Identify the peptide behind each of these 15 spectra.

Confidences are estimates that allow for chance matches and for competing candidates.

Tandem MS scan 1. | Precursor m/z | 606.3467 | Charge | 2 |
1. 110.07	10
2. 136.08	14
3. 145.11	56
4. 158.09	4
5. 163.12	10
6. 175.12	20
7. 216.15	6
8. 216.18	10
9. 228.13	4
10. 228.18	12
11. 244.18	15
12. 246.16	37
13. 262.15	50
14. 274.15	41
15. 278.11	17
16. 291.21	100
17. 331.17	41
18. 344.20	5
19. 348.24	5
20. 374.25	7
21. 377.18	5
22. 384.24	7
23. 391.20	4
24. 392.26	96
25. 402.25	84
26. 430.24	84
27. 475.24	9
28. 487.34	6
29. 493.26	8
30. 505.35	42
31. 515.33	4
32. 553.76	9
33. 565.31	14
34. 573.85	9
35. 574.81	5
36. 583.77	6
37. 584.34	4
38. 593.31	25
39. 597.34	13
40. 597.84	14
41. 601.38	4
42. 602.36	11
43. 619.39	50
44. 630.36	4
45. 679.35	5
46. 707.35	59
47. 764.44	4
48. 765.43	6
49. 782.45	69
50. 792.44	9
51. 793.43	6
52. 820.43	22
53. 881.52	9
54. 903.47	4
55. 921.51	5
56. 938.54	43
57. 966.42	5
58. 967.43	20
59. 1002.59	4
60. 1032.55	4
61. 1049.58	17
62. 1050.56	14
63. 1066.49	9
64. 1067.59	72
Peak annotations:
- immonium Y, 136.08
- whole tag, 145.11
- internal NL, 228.13
- a1, 246.16
- b1, 274.15
- internal YN, 278.11
- y1, 291.21
- b2, 331.17
- y2-H2O, 374.25
- internal YNL, 391.20
- y2, 392.26
- a3, 402.25
- b3, 430.24
- y3-H2O, 487.34
- y3, 505.35
- a4, 565.31
- b4, 593.31
- p-H2O++, 597.34
- p-NH3++, 597.84
- y4-H2O, 601.38
- y4-NH3, 602.36
- y4, 619.39
- a5, 679.35
- b5, 707.35
- y5-H2O, 764.44
- y5-NH3, 765.43
- y5, 782.45
- a6, 792.44
- b6, 820.43
- y6, 881.52
- b7-H2O, 903.47
- y7, 938.54
Proposed sequence: (itraq4)-EGVYNLTK(itraq4) - near certain, 99%

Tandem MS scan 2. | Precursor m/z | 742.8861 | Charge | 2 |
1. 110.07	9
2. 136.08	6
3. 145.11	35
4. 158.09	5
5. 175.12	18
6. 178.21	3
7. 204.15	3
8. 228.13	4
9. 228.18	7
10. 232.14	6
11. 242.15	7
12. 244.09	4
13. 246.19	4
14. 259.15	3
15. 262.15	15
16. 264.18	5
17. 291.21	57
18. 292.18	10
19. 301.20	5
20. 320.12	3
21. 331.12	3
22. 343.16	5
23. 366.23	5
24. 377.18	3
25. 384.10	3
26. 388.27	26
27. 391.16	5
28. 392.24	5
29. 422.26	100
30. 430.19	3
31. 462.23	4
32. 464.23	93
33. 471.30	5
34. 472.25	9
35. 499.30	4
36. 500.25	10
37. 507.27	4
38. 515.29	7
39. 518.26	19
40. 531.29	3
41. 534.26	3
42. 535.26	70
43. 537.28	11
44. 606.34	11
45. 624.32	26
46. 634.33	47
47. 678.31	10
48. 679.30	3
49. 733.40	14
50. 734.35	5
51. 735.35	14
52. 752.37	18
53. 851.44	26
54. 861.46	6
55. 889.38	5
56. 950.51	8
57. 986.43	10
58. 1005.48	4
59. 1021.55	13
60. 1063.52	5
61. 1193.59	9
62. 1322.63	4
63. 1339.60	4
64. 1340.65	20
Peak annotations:
- whole tag, 145.11
- internal VQ, 228.13
- internal GDA, 244.09
- a1, 264.18
- y1, 291.21
- b1, 292.18
- internal QSD, 331.12
- internal GDAV, 343.16
- y2, 422.26
- internal VQSD, 430.19
- b3, 464.23
- a4, 507.27
- b4, 535.26
- y3, 537.28
- a5, 606.34
- y4, 624.32
- b5, 634.33
- b6, 733.40
- y5-NH3, 735.35
- y5, 752.37
- y6, 851.44
- b7, 861.46
- y7, 950.51
- y8, 1021.55
- b9, 1063.52
- y10, 1193.59
Proposed sequence: (itraq4)-FGDAVVQSDMK(itraq4) - near certain, 99%

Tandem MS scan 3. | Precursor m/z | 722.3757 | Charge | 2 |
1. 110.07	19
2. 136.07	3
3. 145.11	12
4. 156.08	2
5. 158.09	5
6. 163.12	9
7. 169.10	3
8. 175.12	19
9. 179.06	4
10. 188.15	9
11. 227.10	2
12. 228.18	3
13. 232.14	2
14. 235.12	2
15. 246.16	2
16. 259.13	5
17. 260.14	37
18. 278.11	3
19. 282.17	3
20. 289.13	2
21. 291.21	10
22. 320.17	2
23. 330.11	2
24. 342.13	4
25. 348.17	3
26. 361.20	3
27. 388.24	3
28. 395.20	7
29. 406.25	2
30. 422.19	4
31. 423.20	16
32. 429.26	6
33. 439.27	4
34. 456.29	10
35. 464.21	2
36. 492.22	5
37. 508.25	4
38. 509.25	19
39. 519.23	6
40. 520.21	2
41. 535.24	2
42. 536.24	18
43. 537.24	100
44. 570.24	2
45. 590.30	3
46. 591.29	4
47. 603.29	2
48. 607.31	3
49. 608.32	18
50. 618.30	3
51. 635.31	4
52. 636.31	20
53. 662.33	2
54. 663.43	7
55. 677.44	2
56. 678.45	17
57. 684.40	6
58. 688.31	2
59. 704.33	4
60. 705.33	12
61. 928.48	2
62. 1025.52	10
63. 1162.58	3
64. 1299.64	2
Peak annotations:
- immonium H, 110.07
- whole tag, 145.11
- y1-NH3, 158.09
- y1, 175.12
- b1, 282.17
- y4-NH3, 439.27
- y4, 456.29
- y6, 684.40
- y8, 928.48
- y9, 1025.52
- y10, 1162.58
Proposed sequence: (itraq4)-HHPEDVEPALR - near certain, 99%

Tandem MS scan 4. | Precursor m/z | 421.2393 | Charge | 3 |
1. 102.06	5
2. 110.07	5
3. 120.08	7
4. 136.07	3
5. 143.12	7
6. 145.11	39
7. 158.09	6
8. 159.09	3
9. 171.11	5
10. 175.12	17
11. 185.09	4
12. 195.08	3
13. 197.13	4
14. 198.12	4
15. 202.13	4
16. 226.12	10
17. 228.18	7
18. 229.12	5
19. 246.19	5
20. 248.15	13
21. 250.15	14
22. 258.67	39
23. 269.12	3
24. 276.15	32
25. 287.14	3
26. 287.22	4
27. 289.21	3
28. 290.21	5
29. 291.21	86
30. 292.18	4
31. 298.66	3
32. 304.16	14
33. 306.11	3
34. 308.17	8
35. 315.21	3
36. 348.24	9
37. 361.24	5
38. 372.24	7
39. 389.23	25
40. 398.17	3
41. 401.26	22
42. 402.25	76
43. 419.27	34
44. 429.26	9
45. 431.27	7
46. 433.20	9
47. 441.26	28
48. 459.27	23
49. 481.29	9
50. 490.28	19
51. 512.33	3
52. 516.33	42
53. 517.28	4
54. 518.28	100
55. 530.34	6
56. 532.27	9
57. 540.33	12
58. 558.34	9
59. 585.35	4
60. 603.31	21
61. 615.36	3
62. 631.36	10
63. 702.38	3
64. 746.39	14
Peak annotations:
- immonium E, 102.06
- whole tag, 145.11
- internal PQ-CO, 198.12
- internal PQ, 226.12
- internal ID, 229.12
- a1, 248.15
- y3-NH3++, 250.15
- y3++, 258.67
- b1, 276.15
- y1, 291.21
- a2, 361.24
- b2, 389.23
- y2-H2O, 401.26
- y2-NH3, 402.25
- y2, 419.27
- a3, 490.28
- y3, 516.33
- b3, 518.28
- b4, 631.36
- b5, 746.39
Proposed sequence: (itraq4)-MLEIDPQK(itraq4) - near certain, 99%

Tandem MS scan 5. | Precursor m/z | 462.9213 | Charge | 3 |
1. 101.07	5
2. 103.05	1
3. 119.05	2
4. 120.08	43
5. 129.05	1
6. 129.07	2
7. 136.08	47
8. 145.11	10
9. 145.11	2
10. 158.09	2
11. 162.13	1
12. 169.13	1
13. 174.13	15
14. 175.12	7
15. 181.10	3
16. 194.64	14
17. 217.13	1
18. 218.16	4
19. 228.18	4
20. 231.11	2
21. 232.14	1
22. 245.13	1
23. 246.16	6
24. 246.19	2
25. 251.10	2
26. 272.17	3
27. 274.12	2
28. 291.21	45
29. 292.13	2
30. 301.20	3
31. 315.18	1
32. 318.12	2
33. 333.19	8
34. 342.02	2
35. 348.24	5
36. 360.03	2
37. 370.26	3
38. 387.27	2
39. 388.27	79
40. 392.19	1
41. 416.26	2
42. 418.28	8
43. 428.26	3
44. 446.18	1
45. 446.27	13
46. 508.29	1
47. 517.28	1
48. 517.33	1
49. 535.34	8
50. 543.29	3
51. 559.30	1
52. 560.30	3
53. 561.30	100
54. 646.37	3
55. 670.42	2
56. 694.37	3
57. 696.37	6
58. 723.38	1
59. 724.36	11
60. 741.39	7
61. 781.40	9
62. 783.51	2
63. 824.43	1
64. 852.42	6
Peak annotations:
- immonium Q, 101.07
- immonium F, 120.08
- immonium Y, 136.08
- whole tag, 145.11
- y2++, 194.64
- a1, 218.16
- b1, 246.16
- y1, 291.21
- internal YQ, 292.13
- b2-H2O, 315.18
- b2, 333.19
- y2-H2O, 370.26
- y2, 388.27
- a3, 418.28
- b3-H2O, 428.26
- b3, 446.27
- y3-H2O, 517.33
- y3, 535.34
- b4-H2O, 543.29
- b4, 561.30
- y4-NH3, 646.37
- a5, 696.37
- b5, 724.36
- a6, 824.43
- b6, 852.42
Proposed sequence: (itraq4)-TSLDYQFPK(itraq4) - near certain, 99%

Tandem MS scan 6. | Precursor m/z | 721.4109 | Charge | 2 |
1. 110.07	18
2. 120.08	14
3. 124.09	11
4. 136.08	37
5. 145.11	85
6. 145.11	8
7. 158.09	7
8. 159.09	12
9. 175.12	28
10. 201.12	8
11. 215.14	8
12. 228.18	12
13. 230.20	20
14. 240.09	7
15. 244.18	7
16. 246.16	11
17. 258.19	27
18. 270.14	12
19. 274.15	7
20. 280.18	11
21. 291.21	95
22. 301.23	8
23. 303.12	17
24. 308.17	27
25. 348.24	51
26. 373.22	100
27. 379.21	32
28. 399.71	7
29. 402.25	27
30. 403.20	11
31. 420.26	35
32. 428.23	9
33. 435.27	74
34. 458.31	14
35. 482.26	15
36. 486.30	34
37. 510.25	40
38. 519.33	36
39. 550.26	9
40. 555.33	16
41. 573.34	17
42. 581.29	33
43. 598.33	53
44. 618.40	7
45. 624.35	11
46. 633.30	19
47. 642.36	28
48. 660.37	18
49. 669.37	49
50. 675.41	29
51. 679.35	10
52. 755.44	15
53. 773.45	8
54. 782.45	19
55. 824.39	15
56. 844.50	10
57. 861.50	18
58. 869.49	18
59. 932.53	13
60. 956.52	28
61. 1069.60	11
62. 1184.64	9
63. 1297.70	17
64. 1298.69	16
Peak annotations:
- immonium Y, 136.08
- whole tag, 145.11
- internal LS, 201.12
- a1, 230.20
- b1, 258.19
- y1, 291.21
- y2, 348.24
- b2, 373.22
- y3, 435.27
- a3, 458.31
- b3, 486.30
- b4-H2O, 555.33
- b4, 573.34
- y4, 598.33
- b5-H2O, 642.36
- b5, 660.37
- y5, 669.37
- b6-H2O, 755.44
- b6, 773.45
- y6, 782.45
- y7, 869.49
- y8, 956.52
- y9, 1069.60
- y10, 1184.64
Proposed sequence: (itraq4)-LDLSSLAYSGK(itraq4) - near certain, 99%

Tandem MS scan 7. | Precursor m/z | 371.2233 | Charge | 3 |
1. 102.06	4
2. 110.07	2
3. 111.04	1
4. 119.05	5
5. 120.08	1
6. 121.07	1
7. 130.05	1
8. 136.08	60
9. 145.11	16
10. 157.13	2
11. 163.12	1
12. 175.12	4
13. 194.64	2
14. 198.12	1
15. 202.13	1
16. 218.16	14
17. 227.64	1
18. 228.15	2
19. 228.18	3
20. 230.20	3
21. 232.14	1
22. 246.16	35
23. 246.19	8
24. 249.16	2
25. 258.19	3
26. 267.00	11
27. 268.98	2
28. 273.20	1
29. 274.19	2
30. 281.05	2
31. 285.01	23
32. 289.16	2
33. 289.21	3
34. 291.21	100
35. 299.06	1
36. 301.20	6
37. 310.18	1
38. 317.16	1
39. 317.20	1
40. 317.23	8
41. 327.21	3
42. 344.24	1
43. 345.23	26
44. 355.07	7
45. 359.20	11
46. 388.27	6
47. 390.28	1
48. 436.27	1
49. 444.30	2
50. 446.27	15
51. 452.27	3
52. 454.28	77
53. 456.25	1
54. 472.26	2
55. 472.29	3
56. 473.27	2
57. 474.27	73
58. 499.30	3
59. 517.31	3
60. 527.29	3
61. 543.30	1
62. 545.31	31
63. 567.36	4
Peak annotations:
- immonium E, 102.06
- immonium Y, 136.08
- whole tag, 145.11
- a1, 218.16
- y2++, 227.64
- b1, 246.16
- y1-H2O, 273.20
- y1-NH3, 274.19
- y1, 291.21
- a2, 317.23
- b2-H2O, 327.21
- b2, 345.23
- y2-H2O, 436.27
- a3, 446.27
- y2, 454.28
- b3-H2O, 456.25
- b3, 474.27
- a4, 517.31
- b4-H2O, 527.29
- b4, 545.31
- y3, 567.36
Proposed sequence: (itraq4)-TVEALYK(itraq4) - near certain, 98%

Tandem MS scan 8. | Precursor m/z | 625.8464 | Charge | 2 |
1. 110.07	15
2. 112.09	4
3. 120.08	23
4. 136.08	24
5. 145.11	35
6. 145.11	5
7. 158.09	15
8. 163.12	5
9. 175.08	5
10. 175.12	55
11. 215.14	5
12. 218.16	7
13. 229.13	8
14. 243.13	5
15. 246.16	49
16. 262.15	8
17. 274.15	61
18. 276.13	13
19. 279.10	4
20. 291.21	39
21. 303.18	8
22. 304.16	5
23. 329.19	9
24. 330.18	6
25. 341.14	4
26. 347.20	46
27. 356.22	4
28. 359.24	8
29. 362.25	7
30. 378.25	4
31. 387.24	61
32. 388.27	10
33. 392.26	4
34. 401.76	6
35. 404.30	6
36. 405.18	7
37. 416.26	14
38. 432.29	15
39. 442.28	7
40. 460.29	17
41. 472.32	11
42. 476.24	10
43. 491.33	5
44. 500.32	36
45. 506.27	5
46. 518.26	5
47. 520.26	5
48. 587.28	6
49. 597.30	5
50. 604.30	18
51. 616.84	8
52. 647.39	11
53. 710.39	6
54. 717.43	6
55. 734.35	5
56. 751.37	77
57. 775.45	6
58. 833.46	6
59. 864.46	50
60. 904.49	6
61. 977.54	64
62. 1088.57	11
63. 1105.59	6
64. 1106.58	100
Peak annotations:
- immonium R-NH3, 112.09
- immonium F, 120.08
- whole tag, 145.11
- y1-NH3, 158.09
- y1, 175.12
- y2-NH3, 229.13
- y2, 246.16
- b1, 274.15
- internal FQ, 276.13
- y3-H2O, 329.19
- y3-NH3, 330.18
- y3, 347.20
- a2, 359.24
- b2, 387.24
- internal FQE, 405.18
- a3, 472.32
- y4, 476.24
- b3, 500.32
- internal IFQE, 518.26
- y5-NH3, 587.28
- y5, 604.30
- p-H2O++, 616.84
- b4, 647.39
- y6-NH3, 734.35
- y6, 751.37
- b5, 775.45
- y7, 864.46
- b6, 904.49
- y8, 977.54
Proposed sequence: (itraq4)-ELIFQETAR - near certain, 99%

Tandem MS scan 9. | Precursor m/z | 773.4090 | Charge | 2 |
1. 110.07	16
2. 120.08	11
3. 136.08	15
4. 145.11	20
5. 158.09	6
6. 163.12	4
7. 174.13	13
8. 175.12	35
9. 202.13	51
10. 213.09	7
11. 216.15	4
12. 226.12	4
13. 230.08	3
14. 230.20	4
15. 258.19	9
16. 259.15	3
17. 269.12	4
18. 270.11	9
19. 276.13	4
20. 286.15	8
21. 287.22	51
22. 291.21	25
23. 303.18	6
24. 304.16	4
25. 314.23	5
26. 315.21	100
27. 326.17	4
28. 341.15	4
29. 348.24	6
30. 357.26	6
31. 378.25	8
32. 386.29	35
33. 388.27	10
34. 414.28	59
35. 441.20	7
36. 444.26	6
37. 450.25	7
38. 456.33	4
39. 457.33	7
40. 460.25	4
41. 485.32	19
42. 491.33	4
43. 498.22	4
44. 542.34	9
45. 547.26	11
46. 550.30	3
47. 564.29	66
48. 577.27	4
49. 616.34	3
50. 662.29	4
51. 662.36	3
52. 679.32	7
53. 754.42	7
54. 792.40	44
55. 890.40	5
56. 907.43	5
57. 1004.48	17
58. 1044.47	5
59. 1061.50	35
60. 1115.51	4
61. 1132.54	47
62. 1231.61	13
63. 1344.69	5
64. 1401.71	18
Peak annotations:
- immonium F, 120.08
- whole tag, 145.11
- y1-NH3, 158.09
- a1, 174.13
- y1, 175.12
- b1, 202.13
- internal PD, 213.09
- internal AGP, 226.12
- internal DN, 230.08
- internal GPD, 270.11
- internal FQ, 276.13
- y2-NH3, 286.15
- a2, 287.22
- y2, 303.18
- b2, 315.21
- internal PDL, 326.17
- internal AGPD, 341.15
- a3, 386.29
- b3, 414.28
- internal PDLD, 441.20
- y3, 450.25
- b4, 485.32
- b5, 542.34
- y4-NH3, 547.26
- y4, 564.29
- y5-NH3, 662.29
- y5, 679.32
- b7, 754.42
- y6, 792.40
- y7-NH3, 890.40
- y7, 907.43
- y8, 1004.48
- y9-NH3, 1044.47
- y9, 1061.50
- y10-NH3, 1115.51
- y10, 1132.54
- y11, 1231.61
- y12, 1344.69
Proposed sequence: (itraq4)-GLVAGPDLDNFQR - near certain, 99%

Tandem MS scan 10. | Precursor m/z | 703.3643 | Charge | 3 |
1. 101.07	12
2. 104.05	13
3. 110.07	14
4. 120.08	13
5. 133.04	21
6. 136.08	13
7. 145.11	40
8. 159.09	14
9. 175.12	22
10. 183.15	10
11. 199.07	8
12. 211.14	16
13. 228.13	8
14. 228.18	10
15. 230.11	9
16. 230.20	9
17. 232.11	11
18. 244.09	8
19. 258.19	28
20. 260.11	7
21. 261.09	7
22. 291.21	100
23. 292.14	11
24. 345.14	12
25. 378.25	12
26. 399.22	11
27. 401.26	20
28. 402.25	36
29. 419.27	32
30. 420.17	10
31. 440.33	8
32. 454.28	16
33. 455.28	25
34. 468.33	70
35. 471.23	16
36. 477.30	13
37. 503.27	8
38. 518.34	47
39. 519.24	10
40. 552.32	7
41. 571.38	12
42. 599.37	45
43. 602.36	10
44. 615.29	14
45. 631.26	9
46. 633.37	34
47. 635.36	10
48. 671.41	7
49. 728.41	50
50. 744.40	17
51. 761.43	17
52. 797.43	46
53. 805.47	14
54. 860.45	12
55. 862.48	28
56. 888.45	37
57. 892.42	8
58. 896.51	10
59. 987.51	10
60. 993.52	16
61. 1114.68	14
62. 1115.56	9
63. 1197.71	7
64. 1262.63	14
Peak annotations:
- immonium Q, 101.07
- immonium M, 104.05
- immonium C(cam), 133.04
- whole tag, 145.11
- internal PL-CO, 183.15
- internal PL, 211.14
- internal VQ, 228.13
- internal TQ, 230.11
- a1, 230.20
- internal C(cam)V-CO, 232.11
- internal QD, 244.09
- b1, 258.19
- internal C(cam)V, 260.11
- internal ME, 261.09
- y1, 291.21
- internal TQD, 345.14
- y2-H2O, 401.26
- y2-NH3, 402.25
- y2, 419.27
- a3, 440.33
- b3, 468.33
- internal PLME, 471.23
- y3, 518.34
- a4, 571.38
- b4, 599.37
- internal PLMEC(cam), 631.26
- y4, 633.37
- b5, 728.41
- y5-NH3, 744.40
- y5, 761.43
- a6, 860.45
- y6, 862.48
- b6, 888.45
- b7, 987.51
- y7, 993.52
- b8, 1115.56
Proposed sequence: (itraq4)-LPLMEC(cam)VQMTQDVQK(itraq4) - near certain, 99%

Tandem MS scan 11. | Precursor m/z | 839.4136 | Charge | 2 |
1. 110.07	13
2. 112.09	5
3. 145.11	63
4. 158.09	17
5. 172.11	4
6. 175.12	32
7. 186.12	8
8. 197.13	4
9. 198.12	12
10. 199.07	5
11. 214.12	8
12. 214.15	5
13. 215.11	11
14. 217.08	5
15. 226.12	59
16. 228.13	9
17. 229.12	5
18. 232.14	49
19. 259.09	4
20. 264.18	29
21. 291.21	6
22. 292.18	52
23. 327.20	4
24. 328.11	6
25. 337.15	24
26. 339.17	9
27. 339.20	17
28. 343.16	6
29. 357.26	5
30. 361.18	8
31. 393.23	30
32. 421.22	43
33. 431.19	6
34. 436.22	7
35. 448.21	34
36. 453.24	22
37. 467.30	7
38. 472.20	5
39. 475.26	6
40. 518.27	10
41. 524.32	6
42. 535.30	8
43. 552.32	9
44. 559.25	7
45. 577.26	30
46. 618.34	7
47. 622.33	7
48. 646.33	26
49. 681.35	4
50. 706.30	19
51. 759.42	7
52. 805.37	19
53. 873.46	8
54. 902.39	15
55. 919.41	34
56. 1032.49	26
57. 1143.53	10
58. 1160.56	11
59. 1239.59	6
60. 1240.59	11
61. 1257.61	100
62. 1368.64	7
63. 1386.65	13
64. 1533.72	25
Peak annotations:
- immonium R-NH3, 112.09
- whole tag, 145.11
- y1-NH3, 158.09
- y1, 175.12
- internal NV-CO, 186.12
- internal PQ-CO, 198.12
- internal ES-H2O, 199.07
- internal NV, 214.12
- y2-NH3, 215.11
- internal ES, 217.08
- internal PQ, 226.12
- internal IN, 228.13
- internal VE, 229.12
- y2, 232.14
- internal EE, 259.09
- a1, 264.18
- b1, 292.18
- internal INV, 327.20
- internal PQI, 339.20
- internal NVE, 343.16
- y3, 361.18
- a2, 393.23
- b2, 421.22
- y4-NH3, 431.19
- y4, 448.21
- internal PQIN, 453.24
- internal NVEE, 472.20
- b3, 518.27
- internal PQINV, 552.32
- y5-H2O, 559.25
- y5, 577.26
- a4, 618.34
- b4, 646.33
- internal PQINVE, 681.35
- y6, 706.30
- b5, 759.42
- y7, 805.37
- b6, 873.46
- y8-NH3, 902.39
- y8, 919.41
- y9, 1032.49
- y10-NH3, 1143.53
- y10, 1160.56
- y11-H2O, 1239.59
- y11-NH3, 1240.59
- y11, 1257.61
- y12-H2O, 1368.64
- y12, 1386.65
Proposed sequence: (itraq4)-FEPQINVEESEGR - near certain, 99%

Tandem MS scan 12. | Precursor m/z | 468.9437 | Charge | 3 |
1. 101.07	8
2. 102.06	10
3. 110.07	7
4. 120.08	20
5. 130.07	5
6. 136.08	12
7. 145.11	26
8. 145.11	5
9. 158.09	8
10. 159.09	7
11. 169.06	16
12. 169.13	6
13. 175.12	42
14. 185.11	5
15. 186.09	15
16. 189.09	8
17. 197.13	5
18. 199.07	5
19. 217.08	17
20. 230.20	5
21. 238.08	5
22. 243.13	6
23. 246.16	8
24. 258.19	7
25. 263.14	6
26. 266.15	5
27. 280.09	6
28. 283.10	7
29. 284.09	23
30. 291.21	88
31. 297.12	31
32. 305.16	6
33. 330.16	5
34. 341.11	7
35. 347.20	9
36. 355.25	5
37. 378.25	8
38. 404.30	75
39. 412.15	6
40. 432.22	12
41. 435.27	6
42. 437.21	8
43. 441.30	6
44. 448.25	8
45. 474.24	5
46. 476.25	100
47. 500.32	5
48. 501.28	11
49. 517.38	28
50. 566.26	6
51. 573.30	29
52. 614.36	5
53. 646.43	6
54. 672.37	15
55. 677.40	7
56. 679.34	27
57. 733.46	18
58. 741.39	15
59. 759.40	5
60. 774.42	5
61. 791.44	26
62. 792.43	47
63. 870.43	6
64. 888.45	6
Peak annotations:
- immonium E, 102.06
- whole tag, 145.11
- internal PV-CO, 169.13
- internal SE-CO, 189.09
- internal PV, 197.13
- internal SE-H2O, 199.07
- internal SE, 217.08
- internal EL, 243.13
- b1, 246.16
- y1, 291.21
- internal SEL, 330.16
- b2, 347.20
- y2, 404.30
- a3, 448.25
- b3, 476.25
- y3, 517.38
- b4, 573.30
- y4, 646.43
- b5, 672.37
- y5, 733.46
- b6-H2O, 741.39
- b6, 759.40
- b7-H2O, 870.43
- b7, 888.45
Proposed sequence: (itraq4)-TTEPVSELLK(itraq4) - near certain, 99%

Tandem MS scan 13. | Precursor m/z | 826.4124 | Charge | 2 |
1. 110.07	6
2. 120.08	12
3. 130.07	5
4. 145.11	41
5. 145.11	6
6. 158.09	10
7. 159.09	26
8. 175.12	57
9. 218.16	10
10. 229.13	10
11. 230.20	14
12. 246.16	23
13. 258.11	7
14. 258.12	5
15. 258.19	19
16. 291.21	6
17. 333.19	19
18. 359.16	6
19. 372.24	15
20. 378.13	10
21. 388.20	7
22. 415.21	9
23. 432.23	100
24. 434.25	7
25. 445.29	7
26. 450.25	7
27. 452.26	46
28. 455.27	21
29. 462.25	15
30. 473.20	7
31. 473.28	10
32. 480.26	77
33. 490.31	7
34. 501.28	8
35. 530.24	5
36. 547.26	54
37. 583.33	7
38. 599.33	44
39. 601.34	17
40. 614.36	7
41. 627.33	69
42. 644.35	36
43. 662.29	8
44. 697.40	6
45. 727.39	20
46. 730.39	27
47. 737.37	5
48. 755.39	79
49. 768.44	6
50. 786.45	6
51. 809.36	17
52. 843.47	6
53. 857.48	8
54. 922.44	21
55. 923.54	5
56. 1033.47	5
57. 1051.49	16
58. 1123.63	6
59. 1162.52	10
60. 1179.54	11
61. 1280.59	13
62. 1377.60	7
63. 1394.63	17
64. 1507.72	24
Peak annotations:
- immonium F, 120.08
- whole tag, 145.11
- y1-NH3, 158.09
- immonium W, 159.09
- y1, 175.12
- y2-NH3, 229.13
- a1, 230.20
- y2, 246.16
- internal QE, 258.11
- internal WA, 258.12
- b1, 258.19
- internal TQE, 359.16
- b2, 372.24
- internal FDD, 378.13
- y3-NH3, 415.21
- y3, 432.23
- a3, 445.29
- b3-H2O, 455.27
- internal NTQE, 473.20
- b3, 473.28
- y4-NH3, 530.24
- y4, 547.26
- b4-H2O, 583.33
- b4, 601.34
- y5, 662.29
- b5, 730.39
- y6, 809.36
- b6, 843.47
- y7, 922.44
- y8-H2O, 1033.47
- y8, 1051.49
- y9-NH3, 1162.52
- y9, 1179.54
- y10, 1280.59
- y11-NH3, 1377.60
- y11, 1394.63
Proposed sequence: (itraq4)-LNTQEIFDDWAR - near certain, 99%

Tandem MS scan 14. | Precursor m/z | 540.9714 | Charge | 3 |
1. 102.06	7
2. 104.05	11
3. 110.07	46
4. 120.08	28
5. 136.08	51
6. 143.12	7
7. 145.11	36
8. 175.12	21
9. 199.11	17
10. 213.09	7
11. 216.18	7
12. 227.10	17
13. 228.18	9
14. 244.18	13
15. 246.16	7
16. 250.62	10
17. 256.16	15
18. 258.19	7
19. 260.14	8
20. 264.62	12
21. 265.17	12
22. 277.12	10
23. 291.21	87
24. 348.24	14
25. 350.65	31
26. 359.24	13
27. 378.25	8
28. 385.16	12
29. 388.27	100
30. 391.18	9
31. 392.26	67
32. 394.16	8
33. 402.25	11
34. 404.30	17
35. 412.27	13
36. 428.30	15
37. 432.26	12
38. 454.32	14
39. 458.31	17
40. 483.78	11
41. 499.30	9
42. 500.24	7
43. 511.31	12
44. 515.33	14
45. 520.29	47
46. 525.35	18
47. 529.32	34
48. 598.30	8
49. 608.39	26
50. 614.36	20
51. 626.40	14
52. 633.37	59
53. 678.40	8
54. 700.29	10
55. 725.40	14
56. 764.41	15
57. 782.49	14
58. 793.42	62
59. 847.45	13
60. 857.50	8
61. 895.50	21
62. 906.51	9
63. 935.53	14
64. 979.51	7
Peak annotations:
- immonium E, 102.06
- immonium M, 104.05
- immonium H, 110.07
- immonium F, 120.08
- whole tag, 145.11
- a1, 216.18
- b1, 244.18
- y3-H2O++, 256.16
- y3++, 265.17
- y1, 291.21
- y2, 392.26
- y3-H2O, 511.31
- b3, 520.29
- b4, 633.37
- b5, 764.41
- b6-H2O, 847.45
- y6, 857.50
- b7, 979.51
Proposed sequence: (itraq4)-VFELMTNLHTK(itraq4) - near certain, 99%

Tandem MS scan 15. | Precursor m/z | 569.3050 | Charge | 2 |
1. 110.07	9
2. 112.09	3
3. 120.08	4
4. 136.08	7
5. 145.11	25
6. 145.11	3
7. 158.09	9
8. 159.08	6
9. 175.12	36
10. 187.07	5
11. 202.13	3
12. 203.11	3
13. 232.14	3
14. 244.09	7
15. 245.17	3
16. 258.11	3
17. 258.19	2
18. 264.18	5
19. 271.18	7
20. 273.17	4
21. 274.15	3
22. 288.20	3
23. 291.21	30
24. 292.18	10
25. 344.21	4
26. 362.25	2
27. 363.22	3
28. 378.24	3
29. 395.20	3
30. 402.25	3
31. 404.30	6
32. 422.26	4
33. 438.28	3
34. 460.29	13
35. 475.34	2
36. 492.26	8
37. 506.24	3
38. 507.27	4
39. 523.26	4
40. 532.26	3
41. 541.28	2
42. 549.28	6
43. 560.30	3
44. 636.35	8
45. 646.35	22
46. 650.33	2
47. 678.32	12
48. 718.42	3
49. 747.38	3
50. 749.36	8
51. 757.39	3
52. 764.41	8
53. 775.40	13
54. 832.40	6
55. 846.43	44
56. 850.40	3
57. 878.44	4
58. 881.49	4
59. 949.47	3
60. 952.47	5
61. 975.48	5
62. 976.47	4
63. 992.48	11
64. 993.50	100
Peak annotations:
- immonium R-NH3, 112.09
- immonium F, 120.08
- whole tag, 145.11
- y1-NH3, 158.09
- internal EG-CO, 159.08
- y1, 175.12
- internal EG, 187.07
- internal AEG, 258.11
- a1, 264.18
- y2-NH3, 271.18
- y2, 288.20
- b1, 292.18
- b2, 363.22
- y4, 460.29
- b3, 492.26
- b4, 549.28
- p-H2O++, 560.30
- y6, 646.35
- a5, 650.33
- b5, 678.32
- b6, 749.36
- y7-H2O, 757.39
- y7, 775.40
- b7-H2O, 832.40
- y8, 846.43
- b7, 850.40
Proposed sequence: (itraq4)-FAEGEATLR - near certain, 99%

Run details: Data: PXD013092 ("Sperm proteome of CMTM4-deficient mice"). The origin of the sample is Mus musculus. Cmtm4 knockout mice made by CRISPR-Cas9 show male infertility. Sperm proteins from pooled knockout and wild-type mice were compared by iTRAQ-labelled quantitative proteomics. The sample: material: sperm; itraq mix: Cmtm4 knockout and wild type. The digestion used trypsin. The instrument was Q Exactive.